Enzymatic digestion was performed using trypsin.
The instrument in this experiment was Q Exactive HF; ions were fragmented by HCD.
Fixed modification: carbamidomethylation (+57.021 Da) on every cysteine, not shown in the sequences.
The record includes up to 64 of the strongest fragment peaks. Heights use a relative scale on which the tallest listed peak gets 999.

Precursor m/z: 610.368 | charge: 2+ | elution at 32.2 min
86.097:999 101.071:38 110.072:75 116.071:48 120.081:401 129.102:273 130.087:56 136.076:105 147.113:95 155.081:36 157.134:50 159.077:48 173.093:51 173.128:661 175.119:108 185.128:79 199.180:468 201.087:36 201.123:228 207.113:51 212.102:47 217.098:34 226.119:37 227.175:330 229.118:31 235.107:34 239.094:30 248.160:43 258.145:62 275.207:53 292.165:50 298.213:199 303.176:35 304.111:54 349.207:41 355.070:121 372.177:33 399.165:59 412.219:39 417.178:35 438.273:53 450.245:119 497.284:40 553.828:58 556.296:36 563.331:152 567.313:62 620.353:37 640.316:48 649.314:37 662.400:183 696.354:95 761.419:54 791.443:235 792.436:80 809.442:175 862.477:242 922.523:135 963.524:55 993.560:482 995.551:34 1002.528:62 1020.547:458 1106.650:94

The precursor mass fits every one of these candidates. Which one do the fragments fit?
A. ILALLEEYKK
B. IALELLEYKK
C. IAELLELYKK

The answer is A, ILALLEEYKK. Matching b and y ions: 13 for A, 9 for B and 6 for C.

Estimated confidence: high
Explained peaks: y1 (147.113) | y2 (275.207) | y3 (438.273) | y4 (567.313) | y5 (696.354) | y6 (809.442) | y7 (922.523) | y8 (993.560) | y8^2 (497.284) | y9 (1106.650) | y9^2 (553.828) | b2 (227.175) | b3 (298.213) | y1-H2O (129.102) | y1-NH3 (130.087) | a2 (199.180) | internal-LA-CO (157.134) | internal-LA (185.128) | internal-YK (292.165) | internal-LEE (372.177) | L/I immonium (86.097) | Y immonium (136.076)
Likely interfering peptide: SLGTAEVIFQR (2+, m/z 610.84): y1 (175.119) | b2 (201.123) | b3 (258.145) | y2 (303.176) | y3 (450.245) | y4 (563.331) | y5 (662.400) | y6 (791.443) | y7 (862.477) | y8 (963.524) | y9 (1020.547)